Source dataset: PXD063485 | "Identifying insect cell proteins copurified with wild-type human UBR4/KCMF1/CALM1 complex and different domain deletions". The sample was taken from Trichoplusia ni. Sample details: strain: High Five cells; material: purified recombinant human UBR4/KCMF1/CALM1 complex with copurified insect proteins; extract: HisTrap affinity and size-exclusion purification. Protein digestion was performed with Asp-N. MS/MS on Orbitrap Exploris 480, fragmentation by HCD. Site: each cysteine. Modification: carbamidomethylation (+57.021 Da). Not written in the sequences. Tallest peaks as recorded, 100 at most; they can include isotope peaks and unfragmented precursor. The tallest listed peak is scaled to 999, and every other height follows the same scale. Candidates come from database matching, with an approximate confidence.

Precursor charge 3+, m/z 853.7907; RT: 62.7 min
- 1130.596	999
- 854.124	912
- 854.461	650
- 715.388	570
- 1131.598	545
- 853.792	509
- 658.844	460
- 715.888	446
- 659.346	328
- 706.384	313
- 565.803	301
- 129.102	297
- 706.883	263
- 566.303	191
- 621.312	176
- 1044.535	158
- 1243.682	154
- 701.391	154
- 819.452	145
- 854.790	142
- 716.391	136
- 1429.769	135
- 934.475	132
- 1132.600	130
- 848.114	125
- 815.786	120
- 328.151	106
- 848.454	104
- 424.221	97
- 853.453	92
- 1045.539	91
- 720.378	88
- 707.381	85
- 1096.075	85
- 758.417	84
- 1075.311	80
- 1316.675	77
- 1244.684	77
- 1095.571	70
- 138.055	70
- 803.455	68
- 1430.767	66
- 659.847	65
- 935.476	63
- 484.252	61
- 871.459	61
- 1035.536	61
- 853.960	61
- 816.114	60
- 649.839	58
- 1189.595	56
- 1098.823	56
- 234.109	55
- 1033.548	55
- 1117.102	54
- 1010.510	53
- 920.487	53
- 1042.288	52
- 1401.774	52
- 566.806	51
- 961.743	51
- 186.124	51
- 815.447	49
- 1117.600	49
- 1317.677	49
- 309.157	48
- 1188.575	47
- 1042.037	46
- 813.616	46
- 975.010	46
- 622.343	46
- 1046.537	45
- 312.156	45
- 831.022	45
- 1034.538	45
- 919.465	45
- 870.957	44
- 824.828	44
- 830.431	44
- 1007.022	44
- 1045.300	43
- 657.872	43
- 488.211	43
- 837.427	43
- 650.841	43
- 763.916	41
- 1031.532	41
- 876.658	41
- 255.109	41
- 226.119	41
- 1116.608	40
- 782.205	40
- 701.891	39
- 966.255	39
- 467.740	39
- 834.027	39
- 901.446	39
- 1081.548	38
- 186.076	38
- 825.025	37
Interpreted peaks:
328.151: y(3)
484.252: y(4)
621.312: y(5)
720.378: y(6)
819.452: y(7)
934.475: y(8)
467.740: y(8)(2+)
1033.548: y(9)
1130.596: y(10)
565.803: y(10)(2+)
1243.682: y(11)
622.343: y(11)(2+)
758.417: y(14)(2+)
815.447: y(22)(3+)
488.211: b(4)
830.431: b(7)
1044.535: b(9)
1188.575: b(11)
1316.675: b(12)
658.844: b(12)(2+)
1429.769: b(13)
715.388: b(13)(2+)
763.916: b(14)(2+)
870.957: b(16)(2+)
920.487: b(17)(2+)
1116.608: b(20)(2+)
255.109: b(2)-NH3
649.839: b(12)-H2O(2+)
706.384: b(13)-H2O(2+)
1401.774: a(13)
848.114: p-NH3(3+)
853.792: p(3+)
186.124: int GK
312.156: int PVD
566.303: y(10)(2+) isotope
566.806: y(10)(2+) 2nd isotope
659.346: b(12)(2+) isotope
659.847: b(12)(2+) 2nd isotope
706.883: b(13)-H2O(2+) isotope
707.381: b(13)-H2O(2+) 2nd isotope
715.888: b(13)(2+) isotope
716.391: b(13)(2+) 2nd isotope
815.786: y(22)(3+) isotope
816.114: y(22)(3+) 2nd isotope
848.454: p-NH3(3+) isotope
854.124: p(3+) isotope
854.461: p(3+) 2nd isotope
854.790: p(3+) 3rd isotope
871.459: b(16)(2+) isotope
935.476: y(8) isotope
1045.539: b(9) isotope
1046.537: b(9) 2nd isotope
1117.102: b(20)(2+) isotope
1117.600: b(20)(2+) 2nd isotope
1131.598: y(10) isotope
1132.600: y(10) 2nd isotope
1244.684: y(11) isotope
1317.677: b(12) isotope
1430.767: b(13) isotope
ID: DRSEKLTVDSGKLPVDVVHRPPD - 0.99
Modified residues: none
Monoisotopic mass: 2558.3453 Da
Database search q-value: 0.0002
Protein match: Uncharacterized protein LOC113496134 (LOC113496134, A0A7E5VRY9)
Measured neutral mass: 2558.350 Da
Residues the ladder does not order: R2-E4, K5-T7, V8-D9, S10-G11, P21-D23